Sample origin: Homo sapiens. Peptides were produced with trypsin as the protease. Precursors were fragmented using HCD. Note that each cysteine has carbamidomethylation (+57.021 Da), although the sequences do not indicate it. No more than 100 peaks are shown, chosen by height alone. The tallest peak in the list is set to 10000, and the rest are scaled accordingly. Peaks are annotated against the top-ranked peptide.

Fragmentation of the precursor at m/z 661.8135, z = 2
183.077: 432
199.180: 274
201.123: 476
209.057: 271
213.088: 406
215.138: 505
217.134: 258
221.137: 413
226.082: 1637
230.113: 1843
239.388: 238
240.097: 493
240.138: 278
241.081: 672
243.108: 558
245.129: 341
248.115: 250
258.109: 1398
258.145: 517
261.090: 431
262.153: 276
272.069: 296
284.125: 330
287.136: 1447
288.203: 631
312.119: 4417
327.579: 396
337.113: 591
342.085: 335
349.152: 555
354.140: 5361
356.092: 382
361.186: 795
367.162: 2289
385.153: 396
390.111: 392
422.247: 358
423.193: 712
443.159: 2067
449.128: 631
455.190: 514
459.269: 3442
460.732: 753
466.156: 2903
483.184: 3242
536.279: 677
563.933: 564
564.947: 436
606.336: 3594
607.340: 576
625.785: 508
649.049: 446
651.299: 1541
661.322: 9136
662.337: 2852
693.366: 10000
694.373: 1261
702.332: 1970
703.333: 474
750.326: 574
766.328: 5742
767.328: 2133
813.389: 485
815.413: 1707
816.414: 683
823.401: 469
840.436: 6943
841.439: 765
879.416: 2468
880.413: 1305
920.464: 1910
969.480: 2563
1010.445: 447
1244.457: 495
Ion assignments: b2-NH3 at 209.06; b2 at 226.08; int. QE-CO at 230.11; int. QE-H2O at 240.10; int. NQ at 243.11; int. QE at 258.11; y2 at 288.20; b3-NH3 at 337.11; b3 at 354.14; a4 at 455.19; y4 at 459.27; b4-NH3 at 466.16; b4 at 483.18; y5 at 606.34; y5 13C at 607.34; y6 at 693.37; y6 13C at 694.37; y7 at 840.44; y7 13C at 841.44; y8 at 969.48
First choice: [Gln->pyro-Glu]-QNQEFSFGNLR
Reliability: 99%
Modified residues: cyclisation to pyroglutamate on the N-terminus | Molecular formula: C58H83N17O19 | Calculated mass: 1321.6051 Da | Explained intensity: 45% | Bonds covered: 7 of 10 | Protein: CWF19-like protein 2 (CWF19L2, Q2TBE0) | Location: 355-365 | Species: Homo sapiens | Observed mass: 1321.612 Da | Residues whose order the peaks leave open: Q1-N2, G8-N9, L10-R11